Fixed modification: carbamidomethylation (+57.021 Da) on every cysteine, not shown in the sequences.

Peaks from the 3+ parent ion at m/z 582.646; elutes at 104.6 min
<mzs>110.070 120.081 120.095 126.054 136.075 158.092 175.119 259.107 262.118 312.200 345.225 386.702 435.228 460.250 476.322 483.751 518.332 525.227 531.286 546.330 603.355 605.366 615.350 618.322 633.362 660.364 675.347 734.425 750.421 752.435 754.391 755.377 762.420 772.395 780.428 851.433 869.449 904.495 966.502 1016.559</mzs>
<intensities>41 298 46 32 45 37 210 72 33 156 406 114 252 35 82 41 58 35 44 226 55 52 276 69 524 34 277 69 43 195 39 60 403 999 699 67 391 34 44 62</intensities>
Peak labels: 175.119: y1 +R, 345.225: y3 +GL, 460.250: y4 +D, 531.286: y5 +A, 618.322: y6 +S, 675.347: y7 +G, 772.395: y8 +P, 386.702: y8(2+), 869.449: y9 +P, 435.228: y9(2+), 966.502: y10 +P, 483.751: y10(2+), 546.330: b4, 633.362: b5 +S, 780.428: b6 +F, 158.092: y1-NH3, 754.391: y8-H2O, 851.433: y9-H2O, 615.350: b5-H2O, 762.420: b6-H2O, 518.332: a4, 605.366: a5, 752.435: a6, 525.227: internal-PPGSAD, 120.081: immonium F
Peptide call: SFLK[+70.0419]SFPPPGSADGLR
Certainty: moderate, 80%
Next best: none of these (very low, 20%)
Precursor neutral mass: 1744.916 Da

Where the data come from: The biological material was derived from Mus musculus. The study asks which neuronal proteins are proteolytically processed during glutamate-induced excitotoxicity, using N-terminomics (TAILS) on cultured mouse cortical neurons. Untreated neurons and neurons treated with 100 µM glutamate, with or without 20 µM calpeptin, for 30 or 240 min were differentially dimethyl-labelled and combined 1:1, in three biological replicates. These runs appear to be fractions of a calpeptin plus glutamate, 240 min, replicate 3 mix. Conditions of this sample: strain: C57BL/6; material: primary cortical neurons (embryonic, 7 days in vitro); medium: neurobasal medium with B27; extract: N-terminal peptide enrichment (TAILS); fraction: fraction 2. Proteolytic enzyme: trypsin. Fragmentation by HCD; spectra measured on LTQ Orbitrap.